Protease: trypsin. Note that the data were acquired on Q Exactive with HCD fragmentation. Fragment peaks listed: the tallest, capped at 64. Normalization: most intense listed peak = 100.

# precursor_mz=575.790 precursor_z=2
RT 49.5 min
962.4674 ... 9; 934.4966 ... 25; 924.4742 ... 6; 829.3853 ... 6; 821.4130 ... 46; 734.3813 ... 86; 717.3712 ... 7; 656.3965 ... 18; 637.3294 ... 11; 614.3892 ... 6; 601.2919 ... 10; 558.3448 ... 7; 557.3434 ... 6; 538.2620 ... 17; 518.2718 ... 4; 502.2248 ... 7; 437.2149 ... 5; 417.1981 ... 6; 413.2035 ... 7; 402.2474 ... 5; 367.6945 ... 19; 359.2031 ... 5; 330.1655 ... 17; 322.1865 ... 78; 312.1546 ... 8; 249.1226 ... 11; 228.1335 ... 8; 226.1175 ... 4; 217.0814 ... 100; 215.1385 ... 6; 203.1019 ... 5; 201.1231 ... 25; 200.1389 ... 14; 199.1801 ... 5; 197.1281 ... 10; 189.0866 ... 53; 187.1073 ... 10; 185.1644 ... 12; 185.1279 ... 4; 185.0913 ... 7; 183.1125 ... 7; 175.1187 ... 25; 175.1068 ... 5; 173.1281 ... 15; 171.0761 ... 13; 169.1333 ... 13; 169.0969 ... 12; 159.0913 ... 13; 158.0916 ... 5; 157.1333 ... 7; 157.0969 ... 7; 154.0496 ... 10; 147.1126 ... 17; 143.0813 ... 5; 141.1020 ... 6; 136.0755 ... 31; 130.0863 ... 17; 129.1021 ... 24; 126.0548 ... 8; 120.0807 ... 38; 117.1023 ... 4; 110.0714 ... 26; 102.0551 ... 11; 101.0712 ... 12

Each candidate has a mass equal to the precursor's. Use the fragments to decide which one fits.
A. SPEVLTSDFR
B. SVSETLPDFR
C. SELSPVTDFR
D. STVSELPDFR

Candidate C.

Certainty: 99%
Peak labels: 217.08 b2; 734.38 y6; 322.19 y2; 189.09 a2; 821.41 y7; 120.08 immonium F; 201.12 LS internal; 175.12 y1; 934.50 y8; 367.69 y6²⁺; 538.26 y4; 330.17 b3; 173.13 LS-CO internal; 169.13 PV-CO internal; 102.06 immonium E; 637.33 y5; 197.13 PV internal; 312.15 b3-H2O; 413.20 PVTD internal; 157.10 SP-CO internal; 185.09 SP internal; 183.11 LS-H2O internal; 417.20 b4; 829.39 b8; 437.21 y3; 158.09 y1-NH3